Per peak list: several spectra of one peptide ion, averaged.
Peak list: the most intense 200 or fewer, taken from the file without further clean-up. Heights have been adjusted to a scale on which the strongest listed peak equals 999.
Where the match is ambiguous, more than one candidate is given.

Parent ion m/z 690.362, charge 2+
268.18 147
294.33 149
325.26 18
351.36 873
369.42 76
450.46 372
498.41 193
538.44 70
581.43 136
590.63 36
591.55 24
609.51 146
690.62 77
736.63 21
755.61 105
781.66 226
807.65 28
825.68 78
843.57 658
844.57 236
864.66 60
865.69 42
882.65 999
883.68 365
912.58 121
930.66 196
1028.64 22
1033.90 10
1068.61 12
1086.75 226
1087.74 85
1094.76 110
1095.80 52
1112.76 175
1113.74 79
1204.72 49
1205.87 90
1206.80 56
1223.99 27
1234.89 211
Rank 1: SPQTETKASVGFK (90%)
Modifications: none; Calculated monoisotopic mass: 1378.7092 Da; Intensity explained: 47%; Order not fixed by the main ion series: S1-T6, K7-A8, F12-K13
Identified fragments: 351.36 y3, 843.57 b8, 450.46 y4, 844.57 b8 iso1, 1086.75 b11, 930.66 b9, 294.33 y2, 912.58 b9-H2O, 755.61 b7-NH3, 1087.74 b11 iso1, 825.68 b8-H2O, 736.63 y7, 1068.61 b11-H2O

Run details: The sample originates from Arabidopsis thaliana. Fragmented using CID. Expect fragment mass errors of up to 0.5 m/z.